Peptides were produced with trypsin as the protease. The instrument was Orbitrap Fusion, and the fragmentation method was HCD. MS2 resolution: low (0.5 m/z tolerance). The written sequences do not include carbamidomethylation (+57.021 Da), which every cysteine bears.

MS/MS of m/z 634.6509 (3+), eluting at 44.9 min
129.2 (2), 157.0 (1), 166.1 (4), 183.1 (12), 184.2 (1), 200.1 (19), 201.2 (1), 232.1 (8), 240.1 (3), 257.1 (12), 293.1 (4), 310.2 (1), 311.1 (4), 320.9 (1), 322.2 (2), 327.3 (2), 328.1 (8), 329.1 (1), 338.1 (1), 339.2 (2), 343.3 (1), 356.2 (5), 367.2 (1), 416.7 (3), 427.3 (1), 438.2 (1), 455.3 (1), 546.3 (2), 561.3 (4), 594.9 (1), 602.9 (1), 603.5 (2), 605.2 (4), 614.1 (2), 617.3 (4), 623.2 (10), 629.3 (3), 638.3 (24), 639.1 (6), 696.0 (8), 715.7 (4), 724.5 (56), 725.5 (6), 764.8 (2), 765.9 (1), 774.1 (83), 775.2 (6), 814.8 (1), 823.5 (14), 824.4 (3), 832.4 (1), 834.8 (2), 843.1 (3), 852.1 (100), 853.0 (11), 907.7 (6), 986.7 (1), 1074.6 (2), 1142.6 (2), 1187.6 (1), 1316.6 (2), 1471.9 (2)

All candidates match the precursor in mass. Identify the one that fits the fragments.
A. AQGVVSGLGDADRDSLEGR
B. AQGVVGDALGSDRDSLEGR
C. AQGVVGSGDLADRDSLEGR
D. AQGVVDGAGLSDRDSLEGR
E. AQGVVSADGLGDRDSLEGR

The answer is B. For the b and y ions, the match counts are 14 for A, 18 for B, 15 for C, 16 for D and 14 for E.

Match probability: 99%
Assignments: 183.1 [b2-NH3], 200.1 [b2], 232.1 [y2], 240.1 [b3-NH3], 257.1 [b3], 328.1 [a4], 356.2 [b4], 416.7 [y7 2+], 546.3 [y10 2+], 561.3 [y5], 629.3 [y12-H2O 2+], 638.3 [y12 2+], 696.0 [y13 2+], 724.5 [y14 2+], 774.1 [y15 2+], 823.5 [y16 2+], 843.1 [y17-H2O 2+], 852.1 [y17 2+], 1074.6 [y10-NH3]